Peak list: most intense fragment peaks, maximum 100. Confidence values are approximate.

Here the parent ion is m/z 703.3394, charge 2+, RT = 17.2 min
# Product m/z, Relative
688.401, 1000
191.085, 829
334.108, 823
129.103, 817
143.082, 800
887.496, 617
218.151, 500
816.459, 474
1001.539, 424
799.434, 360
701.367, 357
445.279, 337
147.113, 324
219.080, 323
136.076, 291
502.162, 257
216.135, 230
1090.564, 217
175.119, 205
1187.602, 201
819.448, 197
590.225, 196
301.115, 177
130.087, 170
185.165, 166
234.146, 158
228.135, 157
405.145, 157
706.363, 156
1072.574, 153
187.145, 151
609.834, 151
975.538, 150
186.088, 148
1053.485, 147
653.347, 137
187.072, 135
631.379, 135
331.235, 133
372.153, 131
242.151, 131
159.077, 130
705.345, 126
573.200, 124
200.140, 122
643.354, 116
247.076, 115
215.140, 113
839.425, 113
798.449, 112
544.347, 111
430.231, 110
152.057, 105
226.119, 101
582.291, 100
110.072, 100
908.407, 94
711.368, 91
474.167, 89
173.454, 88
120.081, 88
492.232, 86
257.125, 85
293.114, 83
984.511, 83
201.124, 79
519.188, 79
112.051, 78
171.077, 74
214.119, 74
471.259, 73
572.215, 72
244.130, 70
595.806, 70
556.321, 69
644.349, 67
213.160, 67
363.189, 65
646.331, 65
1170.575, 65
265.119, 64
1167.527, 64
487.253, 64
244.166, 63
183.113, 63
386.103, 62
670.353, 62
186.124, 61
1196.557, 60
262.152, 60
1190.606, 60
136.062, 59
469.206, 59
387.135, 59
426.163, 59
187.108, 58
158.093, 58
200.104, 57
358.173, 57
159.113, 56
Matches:
1. SMDANAQGSVNIAK (prob. 99%)
Theoretical neutral mass: 1404.6667 Da
Explained intensity: 62%
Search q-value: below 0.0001
Measured neutral mass: 1404.664 Da
Peaks accounted for: 688.401 -> y7 | 191.085 -> a2 | 334.108 -> b3 | 129.103 -> y1-H2O | 887.496 -> y9 | 218.151 -> y2 | 816.459 -> y8 | 1001.539 -> y10 | 799.434 -> y8-NH3 | 445.279 -> y4 | 147.113 -> y1 | 219.080 -> b2 | 502.162 -> b5-NH3 | 1187.602 -> y12 | 590.225 -> b6 | 301.115 -> int DAN | 130.087 -> y1-NH3 | 228.135 -> int NI | 405.145 -> b4 | 1072.574 -> y11 | 186.088 -> int AN | 187.072 -> int DA | 631.379 -> y6 | 331.235 -> y3 | 372.153 -> int DANA | 159.077 -> int DA-CO | 573.200 -> b6-NH3 | 200.140 -> y2-H2O | 247.076 -> int MD | 798.449 -> y8-H2O | 544.347 -> y5 | 226.119 -> int GSV-H2O | 257.125 -> int ANA | 984.511 -> y10-NH3 | 201.124 -> y2-NH3 | 519.188 -> b5 | 214.119 -> int VN | 572.215 -> b6-H2O | 244.130 -> int GSV | 1170.575 -> y12-NH3 | 186.124 -> int VN-CO | 387.135 -> b4-H2O | 187.108 -> int SV | 158.093 -> int AN-CO | 200.104 -> int AQ | 358.173 -> int GSVN | 159.113 -> int SV-CO

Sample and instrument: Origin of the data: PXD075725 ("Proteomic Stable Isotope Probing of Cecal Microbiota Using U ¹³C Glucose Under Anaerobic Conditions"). The sample: organism: mouse cecal microbiota; treatment: 100% U-13C glucose labelling; medium: deoxygenated M9 medium with 0.3 g/L sodium thioglycolate; setting: anaerobic incubation. Enzymatic digestion was performed using trypsin. Instrument and fragmentation method: Orbitrap Fusion Lumos, HCD.